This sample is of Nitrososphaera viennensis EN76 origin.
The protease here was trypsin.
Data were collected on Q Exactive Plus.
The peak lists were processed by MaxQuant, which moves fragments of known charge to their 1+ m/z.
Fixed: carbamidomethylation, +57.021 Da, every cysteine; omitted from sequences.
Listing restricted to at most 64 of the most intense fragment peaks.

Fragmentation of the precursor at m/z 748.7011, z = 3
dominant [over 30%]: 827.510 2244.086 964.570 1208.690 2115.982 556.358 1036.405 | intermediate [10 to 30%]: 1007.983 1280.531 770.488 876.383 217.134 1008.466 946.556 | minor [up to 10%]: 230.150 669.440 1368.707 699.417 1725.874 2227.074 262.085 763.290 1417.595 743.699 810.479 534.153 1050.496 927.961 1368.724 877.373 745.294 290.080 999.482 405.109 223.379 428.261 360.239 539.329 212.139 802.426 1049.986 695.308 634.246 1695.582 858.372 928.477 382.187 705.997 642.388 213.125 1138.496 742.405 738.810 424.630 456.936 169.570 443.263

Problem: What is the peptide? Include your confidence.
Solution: KTCEDELCPFHGTLPVRGK
How sure: secure, 99%
Also possible: nothing close

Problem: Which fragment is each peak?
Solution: y3 at 360.239, y5 at 556.358, y6 at 669.440, y7 at 770.488, y8 at 827.510, y9 at 964.570, y11 at 1208.690, y12 at 1368.724, y15 at 1725.874, y16++ at 927.961, y17++ at 1007.983, y18 at 2115.982, b2 at 230.150, b5 at 634.246, b6 at 763.290, b7 at 876.383, b8 at 1036.405, b10 at 1280.531, b11 at 1417.595, y5-NH3 at 539.329, y8-NH3 at 810.479, y9-H2O at 946.556, y18-NH3++ at 1049.986, b2-H2O at 212.139, b2-NH3 at 213.125, b6-H2O at 745.294, b7-H2O at 858.372, precursor at 2244.086, int. TC at 262.085, int. CE at 290.080, int. PFH at 382.187, int. CED at 405.109, int. CEDE at 534.153, y18-NH3++ 13C at 1050.496

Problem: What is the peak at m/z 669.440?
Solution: The ion observed at m/z 669.440 is y6. It represents the last 6 residues (LPVRGK), charge 1+.